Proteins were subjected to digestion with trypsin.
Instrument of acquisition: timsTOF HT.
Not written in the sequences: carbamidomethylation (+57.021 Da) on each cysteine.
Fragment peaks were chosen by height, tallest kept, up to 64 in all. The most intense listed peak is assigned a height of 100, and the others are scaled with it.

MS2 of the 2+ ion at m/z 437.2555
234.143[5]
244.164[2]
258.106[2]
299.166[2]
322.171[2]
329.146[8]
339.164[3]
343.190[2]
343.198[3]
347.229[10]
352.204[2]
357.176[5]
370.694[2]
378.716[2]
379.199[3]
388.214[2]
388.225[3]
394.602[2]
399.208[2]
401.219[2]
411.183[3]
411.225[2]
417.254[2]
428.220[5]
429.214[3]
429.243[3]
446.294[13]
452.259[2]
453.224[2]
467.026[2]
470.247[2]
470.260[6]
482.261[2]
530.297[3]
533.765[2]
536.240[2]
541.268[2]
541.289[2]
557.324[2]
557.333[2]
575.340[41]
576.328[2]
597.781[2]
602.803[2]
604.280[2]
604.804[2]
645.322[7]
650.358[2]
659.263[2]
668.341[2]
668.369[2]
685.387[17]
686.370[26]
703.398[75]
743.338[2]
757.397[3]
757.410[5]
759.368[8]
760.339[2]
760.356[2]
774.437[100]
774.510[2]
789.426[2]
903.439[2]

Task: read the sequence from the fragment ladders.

A neutral mass of 872.496 Da follows from the precursor at m/z 437.2555 with charge 2+.

y series | from C-terminus | start H2O + H+ (19.018):
y2 234.143: +215.125 = a gap that fits K + S (order open)
y3 347.229: +113.086 = L/I
y4 446.294: +99.065 = V
y5 575.340: +129.046 = E
y6 703.398: +128.058 = Q
y7 774.437: +71.039 = A
Gap between the last y ion and the whole peptide (MH+): 99.07 = V

b ions in order from the N-terminus, measured from a proton (1.007):
b? 299.166: +298.159 = a stretch that the mass alone does not identify
b? 428.220: +129.054 = E

Putting the steps together: VAQEVL<gap 215.125>. This is not a full sequence. Any L could be I.

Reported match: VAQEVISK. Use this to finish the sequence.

SK weighs 215.127, for the gap of 215.125.
Calculated mass 872.497 Da; observed 872.496 Da.

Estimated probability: 0.99
Peak assignments: 234.143 -> y2 | 347.229 -> y3 | 446.294 -> y4 | 575.340 -> y5 | 703.398 -> y6 | 352.204 -> y6++ | 774.437 -> y7 | 299.166 -> b3 | 428.220 -> b4 | 557.333 -> y5-H2O | 685.387 -> y6-H2O | 686.370 -> y6-NH3 | 343.198 -> y6-H2O++ | 757.410 -> y7-NH3 | 378.716 -> y7-H2O++ | 411.183 -> b4-NH3 | 258.106 -> QE internal | 329.146 -> AQE internal | 339.164 -> QEV-H2O internal | 357.176 -> QEV internal | 470.260 -> QEVI internal